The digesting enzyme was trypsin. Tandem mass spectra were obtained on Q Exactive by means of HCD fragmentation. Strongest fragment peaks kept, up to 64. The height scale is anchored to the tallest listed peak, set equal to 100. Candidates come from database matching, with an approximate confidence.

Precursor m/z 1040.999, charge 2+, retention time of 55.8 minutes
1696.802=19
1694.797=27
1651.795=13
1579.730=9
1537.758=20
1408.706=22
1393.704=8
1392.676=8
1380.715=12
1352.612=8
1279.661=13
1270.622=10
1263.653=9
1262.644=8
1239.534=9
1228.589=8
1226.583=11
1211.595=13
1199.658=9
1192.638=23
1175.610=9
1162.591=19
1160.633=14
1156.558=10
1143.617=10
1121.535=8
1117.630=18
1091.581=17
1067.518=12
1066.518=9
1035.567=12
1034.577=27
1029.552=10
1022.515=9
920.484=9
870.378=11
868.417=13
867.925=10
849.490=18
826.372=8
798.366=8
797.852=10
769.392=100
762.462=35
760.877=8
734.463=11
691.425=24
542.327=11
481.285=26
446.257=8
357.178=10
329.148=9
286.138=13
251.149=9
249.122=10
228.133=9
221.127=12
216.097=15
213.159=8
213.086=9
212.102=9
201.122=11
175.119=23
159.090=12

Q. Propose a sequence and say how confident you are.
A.
* RPLNPLASGQGTSEENTFY, confident, 99%

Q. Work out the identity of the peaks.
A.
329.15 → y2
481.29 → b4
691.43 → b6
762.46 → b7
849.49 → b8
1034.58 → b10
1091.58 → b11
1192.64 → b12
1279.66 → b13
1408.71 → b14
1537.76 → b15
769.39 → b15^2
1651.80 → b16
1175.61 → b12-NH3
1262.64 → b13-NH3
760.88 → b15-NH3^2
867.93 → b17-H2O^2
868.42 → b17-NH3^2
734.46 → a7
1380.72 → a14
212.10 → internal NP
216.10 → internal NT
221.13 → internal TF-CO
228.13 → internal LN
249.12 → internal TF
1263.65 → b13-NH3 isotope